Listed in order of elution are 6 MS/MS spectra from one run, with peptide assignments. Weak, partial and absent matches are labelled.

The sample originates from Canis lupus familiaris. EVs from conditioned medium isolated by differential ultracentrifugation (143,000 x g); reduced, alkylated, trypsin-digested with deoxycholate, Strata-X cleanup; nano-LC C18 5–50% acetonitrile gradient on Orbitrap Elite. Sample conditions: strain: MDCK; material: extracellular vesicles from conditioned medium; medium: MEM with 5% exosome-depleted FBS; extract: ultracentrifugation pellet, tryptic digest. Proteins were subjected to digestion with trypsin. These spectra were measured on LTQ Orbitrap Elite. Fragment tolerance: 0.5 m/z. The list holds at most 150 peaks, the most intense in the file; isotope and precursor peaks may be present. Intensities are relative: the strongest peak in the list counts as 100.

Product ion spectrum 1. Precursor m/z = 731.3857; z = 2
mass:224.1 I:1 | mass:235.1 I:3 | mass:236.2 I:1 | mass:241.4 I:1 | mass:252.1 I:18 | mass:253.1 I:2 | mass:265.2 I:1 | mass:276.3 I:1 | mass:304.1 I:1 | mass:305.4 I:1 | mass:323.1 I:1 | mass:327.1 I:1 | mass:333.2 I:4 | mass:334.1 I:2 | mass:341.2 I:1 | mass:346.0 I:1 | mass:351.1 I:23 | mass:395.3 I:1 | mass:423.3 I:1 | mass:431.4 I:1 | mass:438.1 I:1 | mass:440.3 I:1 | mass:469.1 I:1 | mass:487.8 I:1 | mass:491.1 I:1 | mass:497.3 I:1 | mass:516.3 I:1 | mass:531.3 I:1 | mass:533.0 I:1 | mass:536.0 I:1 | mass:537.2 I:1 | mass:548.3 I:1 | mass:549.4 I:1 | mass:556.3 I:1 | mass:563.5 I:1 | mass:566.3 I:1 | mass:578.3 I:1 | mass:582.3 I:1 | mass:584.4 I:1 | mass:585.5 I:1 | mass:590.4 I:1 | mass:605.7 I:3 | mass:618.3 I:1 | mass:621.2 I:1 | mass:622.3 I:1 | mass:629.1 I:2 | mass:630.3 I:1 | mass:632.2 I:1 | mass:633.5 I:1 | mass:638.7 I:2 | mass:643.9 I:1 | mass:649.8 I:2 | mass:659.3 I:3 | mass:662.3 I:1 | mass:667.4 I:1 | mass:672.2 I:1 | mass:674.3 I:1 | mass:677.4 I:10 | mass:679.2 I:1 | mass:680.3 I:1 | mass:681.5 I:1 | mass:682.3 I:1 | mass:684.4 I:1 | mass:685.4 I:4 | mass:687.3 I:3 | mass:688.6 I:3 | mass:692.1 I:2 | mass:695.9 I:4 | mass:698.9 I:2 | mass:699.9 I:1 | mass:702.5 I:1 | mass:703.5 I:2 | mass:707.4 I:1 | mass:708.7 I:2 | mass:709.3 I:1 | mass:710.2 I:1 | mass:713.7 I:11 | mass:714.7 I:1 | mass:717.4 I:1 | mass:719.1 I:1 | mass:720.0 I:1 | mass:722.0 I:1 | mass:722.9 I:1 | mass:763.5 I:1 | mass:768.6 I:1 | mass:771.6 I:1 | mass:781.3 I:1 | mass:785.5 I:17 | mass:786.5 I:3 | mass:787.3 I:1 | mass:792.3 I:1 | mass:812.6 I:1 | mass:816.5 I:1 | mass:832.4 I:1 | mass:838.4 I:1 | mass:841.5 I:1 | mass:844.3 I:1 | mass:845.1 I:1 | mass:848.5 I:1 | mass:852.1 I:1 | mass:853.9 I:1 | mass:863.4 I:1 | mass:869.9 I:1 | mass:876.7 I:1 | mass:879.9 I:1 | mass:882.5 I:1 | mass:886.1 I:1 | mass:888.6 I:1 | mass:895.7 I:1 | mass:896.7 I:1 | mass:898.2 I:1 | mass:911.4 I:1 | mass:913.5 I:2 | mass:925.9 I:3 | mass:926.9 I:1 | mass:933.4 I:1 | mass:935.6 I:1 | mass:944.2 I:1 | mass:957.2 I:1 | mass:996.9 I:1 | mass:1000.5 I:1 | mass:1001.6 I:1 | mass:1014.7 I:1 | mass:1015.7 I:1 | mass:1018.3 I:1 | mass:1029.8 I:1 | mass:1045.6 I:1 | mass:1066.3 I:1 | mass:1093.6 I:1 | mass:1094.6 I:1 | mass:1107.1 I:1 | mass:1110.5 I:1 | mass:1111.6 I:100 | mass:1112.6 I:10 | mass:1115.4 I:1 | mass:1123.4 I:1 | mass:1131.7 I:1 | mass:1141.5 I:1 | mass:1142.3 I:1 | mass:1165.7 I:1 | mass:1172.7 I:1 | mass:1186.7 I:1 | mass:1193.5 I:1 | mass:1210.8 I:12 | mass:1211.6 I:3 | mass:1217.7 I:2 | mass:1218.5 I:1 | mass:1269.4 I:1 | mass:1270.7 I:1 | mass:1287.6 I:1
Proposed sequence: GH[Carbamidomethyl]VPTQPGTLNQR
Est. probability: 50%
Other possibilities: [Carbamidomethyl]-GHVPTQPGTLNQR (25%); something else (25%)
Too few site-determining ions to place the modification firmly.
Interpreted peaks for the leading candidate: 688.6 -> y(6), 785.5 -> y(7), 1111.6 -> y(10), 1210.8 -> y(11), 605.7 -> y(11)^2, 252.1 -> b(2), 351.1 -> b(3), 677.4 -> b(6), 235.1 -> b(2)-NH3, 333.2 -> b(3)-H2O, 659.3 -> b(6)-H2O, 786.5 -> y(7) iso1, 1112.6 -> y(10) iso1, 1211.6 -> y(11) iso1

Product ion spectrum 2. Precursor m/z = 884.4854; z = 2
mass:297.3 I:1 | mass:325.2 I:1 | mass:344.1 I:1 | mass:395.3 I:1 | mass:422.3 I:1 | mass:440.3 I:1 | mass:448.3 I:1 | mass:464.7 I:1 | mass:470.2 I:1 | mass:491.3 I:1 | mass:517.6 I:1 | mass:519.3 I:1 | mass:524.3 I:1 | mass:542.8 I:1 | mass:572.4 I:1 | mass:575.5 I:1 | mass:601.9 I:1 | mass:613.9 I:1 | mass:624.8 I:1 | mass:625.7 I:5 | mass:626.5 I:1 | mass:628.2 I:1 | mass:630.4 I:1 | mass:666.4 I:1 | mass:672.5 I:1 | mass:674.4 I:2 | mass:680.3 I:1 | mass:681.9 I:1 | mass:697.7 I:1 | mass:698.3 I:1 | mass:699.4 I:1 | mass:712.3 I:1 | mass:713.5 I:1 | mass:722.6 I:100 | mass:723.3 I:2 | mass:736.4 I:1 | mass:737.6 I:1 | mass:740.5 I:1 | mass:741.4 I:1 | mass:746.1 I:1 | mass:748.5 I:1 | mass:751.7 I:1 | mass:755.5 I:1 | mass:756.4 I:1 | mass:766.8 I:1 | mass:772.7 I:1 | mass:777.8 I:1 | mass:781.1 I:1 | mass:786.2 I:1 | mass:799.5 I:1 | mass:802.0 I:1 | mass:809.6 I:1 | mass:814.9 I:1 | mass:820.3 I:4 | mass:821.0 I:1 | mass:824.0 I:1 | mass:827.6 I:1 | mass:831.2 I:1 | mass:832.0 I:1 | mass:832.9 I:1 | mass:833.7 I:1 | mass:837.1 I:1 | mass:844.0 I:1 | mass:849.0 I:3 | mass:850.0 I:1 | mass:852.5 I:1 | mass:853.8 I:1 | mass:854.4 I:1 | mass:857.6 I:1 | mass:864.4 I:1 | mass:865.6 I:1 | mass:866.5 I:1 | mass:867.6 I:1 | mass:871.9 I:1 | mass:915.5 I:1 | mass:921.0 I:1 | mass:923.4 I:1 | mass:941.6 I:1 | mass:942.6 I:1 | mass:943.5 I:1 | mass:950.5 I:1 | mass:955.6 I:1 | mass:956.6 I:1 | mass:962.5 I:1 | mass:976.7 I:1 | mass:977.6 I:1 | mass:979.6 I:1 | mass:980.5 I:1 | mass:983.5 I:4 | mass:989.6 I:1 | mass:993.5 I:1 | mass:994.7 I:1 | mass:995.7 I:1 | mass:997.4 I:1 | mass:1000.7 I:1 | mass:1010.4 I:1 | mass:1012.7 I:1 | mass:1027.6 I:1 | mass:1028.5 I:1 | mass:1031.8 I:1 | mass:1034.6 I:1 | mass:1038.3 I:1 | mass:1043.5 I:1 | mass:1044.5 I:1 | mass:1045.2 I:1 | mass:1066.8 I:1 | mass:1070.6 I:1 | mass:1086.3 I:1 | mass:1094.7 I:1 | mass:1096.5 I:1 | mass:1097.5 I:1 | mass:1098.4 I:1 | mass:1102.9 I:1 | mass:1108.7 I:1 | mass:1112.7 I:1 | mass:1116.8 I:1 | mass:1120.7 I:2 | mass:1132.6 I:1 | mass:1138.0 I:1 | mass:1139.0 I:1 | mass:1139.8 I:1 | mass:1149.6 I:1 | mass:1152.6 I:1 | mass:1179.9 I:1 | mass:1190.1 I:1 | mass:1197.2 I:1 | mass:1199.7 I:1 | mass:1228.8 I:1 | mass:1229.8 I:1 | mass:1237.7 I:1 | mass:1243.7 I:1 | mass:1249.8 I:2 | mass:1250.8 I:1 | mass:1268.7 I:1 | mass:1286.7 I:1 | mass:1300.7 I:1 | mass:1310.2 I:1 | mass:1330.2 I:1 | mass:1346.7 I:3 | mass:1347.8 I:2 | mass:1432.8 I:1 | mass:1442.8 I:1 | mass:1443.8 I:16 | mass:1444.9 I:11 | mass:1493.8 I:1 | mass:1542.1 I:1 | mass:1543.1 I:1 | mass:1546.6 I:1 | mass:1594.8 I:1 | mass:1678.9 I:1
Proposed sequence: [Carbamidomethyl]-LLVVDKETDEFFKK
Est. probability: 25%
Other possibilities: LLVVDK[Carbamidomethyl]ETDEFFKK (5%); something else (70%)
Too few site-determining ions to place the modification firmly.
Interpreted peaks for the leading candidate: 1346.7 -> b(11), 1347.8 -> b(11) iso1

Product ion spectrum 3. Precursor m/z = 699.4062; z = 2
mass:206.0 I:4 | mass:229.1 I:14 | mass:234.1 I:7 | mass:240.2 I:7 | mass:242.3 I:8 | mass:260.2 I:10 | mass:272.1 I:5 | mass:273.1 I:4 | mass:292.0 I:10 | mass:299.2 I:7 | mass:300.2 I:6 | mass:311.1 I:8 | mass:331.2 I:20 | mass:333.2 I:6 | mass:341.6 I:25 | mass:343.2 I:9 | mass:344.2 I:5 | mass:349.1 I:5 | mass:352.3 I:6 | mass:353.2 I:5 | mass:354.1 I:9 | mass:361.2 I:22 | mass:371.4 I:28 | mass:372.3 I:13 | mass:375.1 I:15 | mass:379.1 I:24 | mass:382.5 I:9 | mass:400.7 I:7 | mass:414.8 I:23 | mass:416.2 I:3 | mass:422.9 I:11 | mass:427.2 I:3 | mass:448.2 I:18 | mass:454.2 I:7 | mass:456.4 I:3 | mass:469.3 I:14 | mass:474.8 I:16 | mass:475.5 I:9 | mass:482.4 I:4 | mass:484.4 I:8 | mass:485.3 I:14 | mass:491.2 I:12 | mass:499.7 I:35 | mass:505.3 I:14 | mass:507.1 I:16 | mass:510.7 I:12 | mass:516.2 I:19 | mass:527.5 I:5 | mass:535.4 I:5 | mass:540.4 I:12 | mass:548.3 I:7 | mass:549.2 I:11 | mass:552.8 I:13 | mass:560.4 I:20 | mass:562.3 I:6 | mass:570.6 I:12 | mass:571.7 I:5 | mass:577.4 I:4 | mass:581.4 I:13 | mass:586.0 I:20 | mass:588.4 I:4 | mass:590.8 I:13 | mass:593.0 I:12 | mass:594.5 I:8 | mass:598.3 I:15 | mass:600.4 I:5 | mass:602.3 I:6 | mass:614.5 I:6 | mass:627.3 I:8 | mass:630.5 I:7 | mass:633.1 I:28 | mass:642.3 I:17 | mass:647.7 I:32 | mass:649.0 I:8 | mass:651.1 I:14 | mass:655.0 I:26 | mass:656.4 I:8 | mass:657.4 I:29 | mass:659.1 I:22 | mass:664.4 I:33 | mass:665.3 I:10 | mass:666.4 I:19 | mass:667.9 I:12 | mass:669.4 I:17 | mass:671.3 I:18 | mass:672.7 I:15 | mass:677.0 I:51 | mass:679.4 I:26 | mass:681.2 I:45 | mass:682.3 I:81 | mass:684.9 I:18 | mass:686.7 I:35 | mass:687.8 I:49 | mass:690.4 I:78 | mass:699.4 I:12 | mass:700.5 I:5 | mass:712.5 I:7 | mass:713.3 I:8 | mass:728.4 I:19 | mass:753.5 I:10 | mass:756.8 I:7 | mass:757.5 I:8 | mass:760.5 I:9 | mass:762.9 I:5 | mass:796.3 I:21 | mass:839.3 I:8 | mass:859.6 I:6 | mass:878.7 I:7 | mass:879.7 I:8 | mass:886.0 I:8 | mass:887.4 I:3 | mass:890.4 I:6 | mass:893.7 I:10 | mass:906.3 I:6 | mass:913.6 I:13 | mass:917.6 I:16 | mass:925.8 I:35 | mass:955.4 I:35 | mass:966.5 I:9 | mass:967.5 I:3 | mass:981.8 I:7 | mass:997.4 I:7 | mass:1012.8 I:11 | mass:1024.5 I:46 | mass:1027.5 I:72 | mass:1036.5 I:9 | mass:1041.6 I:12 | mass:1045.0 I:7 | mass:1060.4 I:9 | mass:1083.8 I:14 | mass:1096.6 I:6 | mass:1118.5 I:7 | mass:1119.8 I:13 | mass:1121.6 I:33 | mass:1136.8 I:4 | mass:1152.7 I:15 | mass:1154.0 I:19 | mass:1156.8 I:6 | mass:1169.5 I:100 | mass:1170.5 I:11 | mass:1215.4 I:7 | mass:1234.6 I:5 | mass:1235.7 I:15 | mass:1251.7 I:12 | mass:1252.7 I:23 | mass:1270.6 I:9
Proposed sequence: LGGSAVISLE[Carbamidomethyl]GKPL
Est. probability: 45%
Other possibilities: [Carbamidomethyl]-LGGSAVISLEGKPL (5%); something else (50%)
Too few site-determining ions to place the modification firmly.
Interpreted peaks for the leading candidate: 229.1 -> y(2), 600.4 -> y(5), 913.6 -> y(8), 1012.8 -> y(9), 507.1 -> y(9)^2, 1083.8 -> y(10), 485.3 -> b(6), 598.3 -> b(7), 1041.6 -> b(11), 1169.5 -> b(12), 966.5 -> b(10)-H2O, 690.4 -> prec-H2O^2, 967.5 -> b(10)-H2O iso1

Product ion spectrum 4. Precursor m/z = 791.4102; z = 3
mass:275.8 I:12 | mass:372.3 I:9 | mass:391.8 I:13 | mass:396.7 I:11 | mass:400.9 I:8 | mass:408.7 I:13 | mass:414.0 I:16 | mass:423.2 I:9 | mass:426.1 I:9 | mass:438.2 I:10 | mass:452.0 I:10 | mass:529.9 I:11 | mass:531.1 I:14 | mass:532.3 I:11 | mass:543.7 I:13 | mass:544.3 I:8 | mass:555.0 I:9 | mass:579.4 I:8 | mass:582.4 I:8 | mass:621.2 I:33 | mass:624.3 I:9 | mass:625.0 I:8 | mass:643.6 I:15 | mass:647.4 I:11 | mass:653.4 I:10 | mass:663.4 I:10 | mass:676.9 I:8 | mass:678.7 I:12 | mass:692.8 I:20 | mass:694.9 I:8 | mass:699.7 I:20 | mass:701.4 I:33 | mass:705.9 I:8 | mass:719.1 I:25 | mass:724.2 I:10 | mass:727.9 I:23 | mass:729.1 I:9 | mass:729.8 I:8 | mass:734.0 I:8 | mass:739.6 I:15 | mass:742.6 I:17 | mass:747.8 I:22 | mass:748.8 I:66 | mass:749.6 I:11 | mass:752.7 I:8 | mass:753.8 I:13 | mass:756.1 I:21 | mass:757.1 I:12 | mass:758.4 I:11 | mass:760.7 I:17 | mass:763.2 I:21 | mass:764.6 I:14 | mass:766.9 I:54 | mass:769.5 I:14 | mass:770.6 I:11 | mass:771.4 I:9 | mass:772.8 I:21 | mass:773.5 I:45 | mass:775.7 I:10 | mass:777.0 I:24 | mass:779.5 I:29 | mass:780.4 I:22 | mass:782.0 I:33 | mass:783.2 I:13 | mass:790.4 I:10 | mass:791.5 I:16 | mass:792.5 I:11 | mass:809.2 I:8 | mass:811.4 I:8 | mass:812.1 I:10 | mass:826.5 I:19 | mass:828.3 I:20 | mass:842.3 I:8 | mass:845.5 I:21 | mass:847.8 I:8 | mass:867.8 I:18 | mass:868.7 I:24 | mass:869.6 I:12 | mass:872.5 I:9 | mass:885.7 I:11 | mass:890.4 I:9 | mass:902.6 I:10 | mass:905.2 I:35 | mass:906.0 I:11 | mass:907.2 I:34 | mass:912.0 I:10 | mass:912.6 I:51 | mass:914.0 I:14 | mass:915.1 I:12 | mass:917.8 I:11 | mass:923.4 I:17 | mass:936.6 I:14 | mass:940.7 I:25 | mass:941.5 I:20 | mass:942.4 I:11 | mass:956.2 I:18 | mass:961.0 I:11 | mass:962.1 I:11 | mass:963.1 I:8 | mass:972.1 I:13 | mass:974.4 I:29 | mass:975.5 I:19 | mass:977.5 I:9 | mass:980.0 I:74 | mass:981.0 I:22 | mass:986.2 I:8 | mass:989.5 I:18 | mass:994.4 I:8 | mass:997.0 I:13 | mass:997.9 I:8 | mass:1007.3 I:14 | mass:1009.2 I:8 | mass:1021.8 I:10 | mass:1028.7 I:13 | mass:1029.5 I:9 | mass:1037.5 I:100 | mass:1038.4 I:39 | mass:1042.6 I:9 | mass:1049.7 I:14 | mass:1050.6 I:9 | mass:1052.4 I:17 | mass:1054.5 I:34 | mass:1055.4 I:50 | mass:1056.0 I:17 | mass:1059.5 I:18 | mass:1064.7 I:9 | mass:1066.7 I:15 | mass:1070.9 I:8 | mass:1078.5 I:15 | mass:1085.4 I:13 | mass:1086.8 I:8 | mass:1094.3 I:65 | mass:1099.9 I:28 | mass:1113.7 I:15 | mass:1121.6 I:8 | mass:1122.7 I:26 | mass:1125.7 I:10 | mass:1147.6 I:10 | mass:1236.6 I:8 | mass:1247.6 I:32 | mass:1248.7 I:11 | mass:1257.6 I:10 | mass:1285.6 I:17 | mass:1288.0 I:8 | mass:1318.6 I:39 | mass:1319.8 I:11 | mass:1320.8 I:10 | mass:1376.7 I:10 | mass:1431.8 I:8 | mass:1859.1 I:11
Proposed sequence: K[Carbamidomethyl]IDGQQTIIAC[Carbamidomethyl]IESHQFQAK
Est. probability: 40%
Other possibilities: [Carbamidomethyl]-KIDGQQTIIAC[Carbamidomethyl]IESHQFQAK (30%); something else (30%)
Too few site-determining ions to place the modification firmly.
Interpreted peaks for the leading candidate: 621.2 -> y(5), 758.4 -> y(6), 845.5 -> y(7), 974.4 -> y(8), 544.3 -> y(9)^2, 1247.6 -> y(10), 624.3 -> y(10)^2, 1318.6 -> y(11), 1431.8 -> y(12), 772.8 -> y(13)^2, 980.0 -> y(17)^2, 1037.5 -> y(18)^2, 1094.3 -> y(19)^2, 729.8 -> y(19)^3, 828.3 -> b(7), 1054.5 -> b(9), 1125.7 -> b(10), 1285.6 -> b(11), 643.6 -> b(11)^2, 940.7 -> b(16)^2, 1113.7 -> b(19)^2, 923.4 -> b(8)-H2O, 975.5 -> y(8) iso1, 1248.7 -> y(10) iso1, 1319.8 -> y(11) iso1

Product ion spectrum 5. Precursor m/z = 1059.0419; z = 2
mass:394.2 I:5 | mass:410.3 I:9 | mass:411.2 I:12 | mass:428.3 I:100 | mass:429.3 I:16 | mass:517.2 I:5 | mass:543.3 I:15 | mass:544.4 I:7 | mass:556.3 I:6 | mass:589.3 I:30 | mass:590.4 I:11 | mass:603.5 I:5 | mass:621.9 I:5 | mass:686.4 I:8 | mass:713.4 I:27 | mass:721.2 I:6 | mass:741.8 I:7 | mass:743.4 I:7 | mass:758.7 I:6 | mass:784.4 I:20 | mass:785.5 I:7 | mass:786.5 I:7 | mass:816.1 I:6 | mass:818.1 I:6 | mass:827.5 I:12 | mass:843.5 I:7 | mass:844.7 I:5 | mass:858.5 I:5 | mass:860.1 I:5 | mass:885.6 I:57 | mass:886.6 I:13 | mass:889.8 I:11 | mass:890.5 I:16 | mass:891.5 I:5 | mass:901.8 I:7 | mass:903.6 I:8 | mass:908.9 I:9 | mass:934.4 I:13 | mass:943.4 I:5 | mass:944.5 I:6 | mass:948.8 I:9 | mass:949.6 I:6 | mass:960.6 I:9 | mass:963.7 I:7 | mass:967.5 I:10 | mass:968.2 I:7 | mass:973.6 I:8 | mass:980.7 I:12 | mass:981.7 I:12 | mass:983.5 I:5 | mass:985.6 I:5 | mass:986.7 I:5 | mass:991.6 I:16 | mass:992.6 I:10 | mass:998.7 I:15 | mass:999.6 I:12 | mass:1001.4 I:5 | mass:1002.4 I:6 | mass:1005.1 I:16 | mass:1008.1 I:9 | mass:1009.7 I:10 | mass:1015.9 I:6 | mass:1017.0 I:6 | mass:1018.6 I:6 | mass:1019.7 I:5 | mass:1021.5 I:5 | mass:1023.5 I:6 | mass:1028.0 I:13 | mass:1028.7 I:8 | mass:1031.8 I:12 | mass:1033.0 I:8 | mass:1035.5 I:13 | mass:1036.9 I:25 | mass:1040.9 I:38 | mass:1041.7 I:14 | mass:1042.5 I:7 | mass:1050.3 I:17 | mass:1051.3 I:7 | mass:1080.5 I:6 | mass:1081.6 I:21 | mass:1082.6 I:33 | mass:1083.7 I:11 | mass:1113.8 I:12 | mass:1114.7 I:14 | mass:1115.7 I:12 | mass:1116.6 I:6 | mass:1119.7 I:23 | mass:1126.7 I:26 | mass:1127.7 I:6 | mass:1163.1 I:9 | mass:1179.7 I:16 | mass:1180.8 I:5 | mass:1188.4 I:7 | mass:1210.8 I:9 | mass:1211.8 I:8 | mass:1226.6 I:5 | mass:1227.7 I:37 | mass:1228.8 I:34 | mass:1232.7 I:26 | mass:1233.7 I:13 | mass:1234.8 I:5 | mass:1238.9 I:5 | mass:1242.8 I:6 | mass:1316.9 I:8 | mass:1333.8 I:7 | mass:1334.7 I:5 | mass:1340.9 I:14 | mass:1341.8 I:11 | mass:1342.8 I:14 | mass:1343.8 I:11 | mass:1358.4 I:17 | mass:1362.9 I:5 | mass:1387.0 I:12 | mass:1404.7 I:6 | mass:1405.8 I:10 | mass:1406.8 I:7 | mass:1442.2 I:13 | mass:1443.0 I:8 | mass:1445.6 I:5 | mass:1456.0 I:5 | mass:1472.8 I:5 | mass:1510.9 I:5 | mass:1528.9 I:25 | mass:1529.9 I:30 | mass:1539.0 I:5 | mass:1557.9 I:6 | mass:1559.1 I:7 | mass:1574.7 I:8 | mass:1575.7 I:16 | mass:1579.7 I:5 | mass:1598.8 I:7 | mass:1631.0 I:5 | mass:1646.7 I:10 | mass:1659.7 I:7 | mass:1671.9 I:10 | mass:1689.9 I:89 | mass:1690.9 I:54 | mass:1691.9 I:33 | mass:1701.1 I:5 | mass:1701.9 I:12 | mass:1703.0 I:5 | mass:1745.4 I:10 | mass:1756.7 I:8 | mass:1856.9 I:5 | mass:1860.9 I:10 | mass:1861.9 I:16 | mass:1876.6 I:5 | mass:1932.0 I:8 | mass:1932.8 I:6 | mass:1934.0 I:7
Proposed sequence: [Carbamidomethyl]-KAC[Carbamidomethyl]GDSTLTQITAGLDPVGR
Est. probability: 60%
Other possibilities: K[Carbamidomethyl]AC[Carbamidomethyl]GDSTLTQITAGLDPVGR (25%); something else (15%)
Too few site-determining ions to place the modification firmly.
Interpreted peaks for the leading candidate: 428.3 -> y(4), 543.3 -> y(5), 713.4 -> y(7), 784.4 -> y(8), 885.6 -> y(9), 998.7 -> y(10), 1126.7 -> y(11), 1227.7 -> y(12), 1340.9 -> y(13), 1528.9 -> y(15), 1701.1 -> y(17), 1860.9 -> y(18), 1932.0 -> y(19), 589.3 -> b(5), 890.5 -> b(8), 991.6 -> b(9), 1119.7 -> b(10), 1232.7 -> b(11), 1333.8 -> b(12), 1404.7 -> b(13), 1689.9 -> b(16), 410.3 -> y(4)-H2O, 980.7 -> y(10)-H2O, 1510.9 -> y(15)-H2O, 973.6 -> b(9)-H2O, 1557.9 -> b(15)-NH3, 1671.9 -> b(16)-H2O, 1050.3 -> prec-H2O^2, 429.3 -> y(4) iso1, 544.4 -> y(5) iso1, 590.4 -> b(5) iso1, 785.5 -> y(8) iso1, 886.6 -> y(9) iso1, 891.5 -> b(8) iso1, 992.6 -> b(9) iso1, 999.6 -> y(10) iso1, 1127.7 -> y(11) iso1, 1228.8 -> y(12) iso1, 1233.7 -> b(11) iso1, 1334.7 -> b(12) iso1, 1341.8 -> y(13) iso1, 1690.9 -> b(16) iso1, 1932.8 -> y(19) iso1

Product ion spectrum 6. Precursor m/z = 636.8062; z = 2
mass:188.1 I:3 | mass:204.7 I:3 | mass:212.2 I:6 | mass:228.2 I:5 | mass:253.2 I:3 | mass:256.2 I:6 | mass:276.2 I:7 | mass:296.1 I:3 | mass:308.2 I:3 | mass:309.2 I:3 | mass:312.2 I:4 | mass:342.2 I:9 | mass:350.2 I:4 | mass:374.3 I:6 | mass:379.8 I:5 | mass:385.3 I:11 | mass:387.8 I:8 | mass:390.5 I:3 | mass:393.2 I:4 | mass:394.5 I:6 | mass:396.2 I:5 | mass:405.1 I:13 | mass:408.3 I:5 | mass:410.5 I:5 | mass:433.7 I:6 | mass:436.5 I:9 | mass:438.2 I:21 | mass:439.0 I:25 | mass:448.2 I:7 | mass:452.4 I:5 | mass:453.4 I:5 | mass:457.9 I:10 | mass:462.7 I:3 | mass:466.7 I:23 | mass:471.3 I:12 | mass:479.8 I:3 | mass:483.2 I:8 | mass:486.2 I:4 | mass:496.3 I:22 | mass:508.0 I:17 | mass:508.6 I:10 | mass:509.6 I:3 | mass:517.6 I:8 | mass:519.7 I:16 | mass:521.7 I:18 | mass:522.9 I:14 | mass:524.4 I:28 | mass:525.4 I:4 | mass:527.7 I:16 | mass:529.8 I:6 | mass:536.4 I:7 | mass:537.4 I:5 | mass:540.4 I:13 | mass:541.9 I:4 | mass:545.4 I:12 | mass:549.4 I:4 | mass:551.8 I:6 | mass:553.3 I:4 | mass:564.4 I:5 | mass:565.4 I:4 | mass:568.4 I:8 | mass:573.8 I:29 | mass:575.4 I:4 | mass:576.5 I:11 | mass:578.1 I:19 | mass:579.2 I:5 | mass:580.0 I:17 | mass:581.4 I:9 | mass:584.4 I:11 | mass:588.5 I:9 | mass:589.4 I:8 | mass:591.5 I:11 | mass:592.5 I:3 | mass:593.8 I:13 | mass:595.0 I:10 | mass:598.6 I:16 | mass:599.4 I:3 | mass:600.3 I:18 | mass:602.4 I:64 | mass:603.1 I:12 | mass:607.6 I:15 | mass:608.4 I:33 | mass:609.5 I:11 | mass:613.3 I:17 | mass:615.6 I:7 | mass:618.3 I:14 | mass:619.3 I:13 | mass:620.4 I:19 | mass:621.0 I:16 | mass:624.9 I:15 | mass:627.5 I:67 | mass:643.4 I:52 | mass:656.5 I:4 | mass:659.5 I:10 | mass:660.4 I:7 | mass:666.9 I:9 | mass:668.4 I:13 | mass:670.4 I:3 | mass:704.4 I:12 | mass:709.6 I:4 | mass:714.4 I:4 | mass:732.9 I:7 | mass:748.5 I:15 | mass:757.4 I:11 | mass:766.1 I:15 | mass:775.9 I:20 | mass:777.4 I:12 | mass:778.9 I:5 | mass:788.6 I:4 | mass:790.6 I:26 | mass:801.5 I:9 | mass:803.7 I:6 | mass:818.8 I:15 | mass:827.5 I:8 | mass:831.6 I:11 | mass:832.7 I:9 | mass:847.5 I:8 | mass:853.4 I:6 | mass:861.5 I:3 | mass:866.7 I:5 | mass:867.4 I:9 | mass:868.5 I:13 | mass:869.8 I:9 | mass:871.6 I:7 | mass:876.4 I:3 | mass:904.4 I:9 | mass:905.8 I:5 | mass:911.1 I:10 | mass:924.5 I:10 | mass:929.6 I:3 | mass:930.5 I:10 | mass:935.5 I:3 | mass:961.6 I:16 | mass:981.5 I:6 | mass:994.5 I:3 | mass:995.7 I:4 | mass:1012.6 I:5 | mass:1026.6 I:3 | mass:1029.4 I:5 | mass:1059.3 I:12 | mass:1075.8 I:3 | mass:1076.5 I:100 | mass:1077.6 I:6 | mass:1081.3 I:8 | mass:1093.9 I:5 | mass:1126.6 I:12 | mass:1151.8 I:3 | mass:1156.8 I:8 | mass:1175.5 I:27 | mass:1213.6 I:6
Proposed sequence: PVDGNFFGYTR
Est. probability: 99%
Error: +3.4 ppm | Explained intensity: 23% | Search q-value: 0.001
Interpreted peaks: 276.2 -> y(2), 496.3 -> y(4), 643.4 -> y(5), 790.6 -> y(6), 904.4 -> y(7), 961.6 -> y(8), 1076.5 -> y(9), 1175.5 -> y(10), 588.5 -> y(10)^2, 312.2 -> b(3), 483.2 -> b(5), 777.4 -> b(7), 613.3 -> b(6)-NH3, 627.5 -> prec-H2O^2, 1077.6 -> y(9) iso1